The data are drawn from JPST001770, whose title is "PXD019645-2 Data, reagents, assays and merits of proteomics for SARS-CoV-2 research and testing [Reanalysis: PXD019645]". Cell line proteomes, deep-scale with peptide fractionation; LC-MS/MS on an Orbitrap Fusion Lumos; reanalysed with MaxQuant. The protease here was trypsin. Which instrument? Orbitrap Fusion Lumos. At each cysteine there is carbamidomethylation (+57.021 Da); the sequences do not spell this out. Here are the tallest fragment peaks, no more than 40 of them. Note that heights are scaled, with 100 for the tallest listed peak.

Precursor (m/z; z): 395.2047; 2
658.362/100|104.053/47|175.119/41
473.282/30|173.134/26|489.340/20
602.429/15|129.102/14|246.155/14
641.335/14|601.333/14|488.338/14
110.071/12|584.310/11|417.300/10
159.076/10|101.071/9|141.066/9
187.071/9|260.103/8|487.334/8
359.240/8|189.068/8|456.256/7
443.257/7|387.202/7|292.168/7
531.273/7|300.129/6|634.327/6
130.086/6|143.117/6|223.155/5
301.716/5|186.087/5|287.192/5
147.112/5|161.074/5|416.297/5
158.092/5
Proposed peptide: MGQNLAR
Certainty: 99%
Molecular formula: C31H56N12O10S; Mass error: -1.8 ppm; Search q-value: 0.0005; Observed mass: 788.395 Da; Residues the ladder does not order: none
Matched peaks:
658.362/100 (y6)|104.053/47 (immonium M)|175.119/41 (y1)
473.282/30 (y4)|173.134/26 (unknown)|489.340/20 (unknown)
602.429/15 (unknown)|129.102/14 (unknown)|246.155/14 (y2)
641.335/14 (y6-NH3)|601.333/14 (unknown)|488.338/14 (unknown)
110.071/12 (unknown)|584.310/11 (y5-NH3)|417.300/10 (unknown)
159.076/10 (unknown)|101.071/9 (immonium Q)|141.066/9 (unknown)
187.071/9 (unknown)|260.103/8 (unknown)|487.334/8 (unknown)
359.240/8 (y3)|189.068/8 (b2)|456.256/7 (y4-NH3)
443.257/7 (unknown)|387.202/7 (unknown)|292.168/7 (unknown)
531.273/7 (unknown)|300.129/6 (int. GQN)|634.327/6 (unknown)
130.086/6 (unknown)|143.117/6 (unknown)|223.155/5 (unknown)
301.716/5 (unknown)|186.087/5 (int. GQ)|287.192/5 (unknown)
147.112/5 (unknown)|161.074/5 (a2)|416.297/5 (unknown)
158.092/5 (y1-NH3)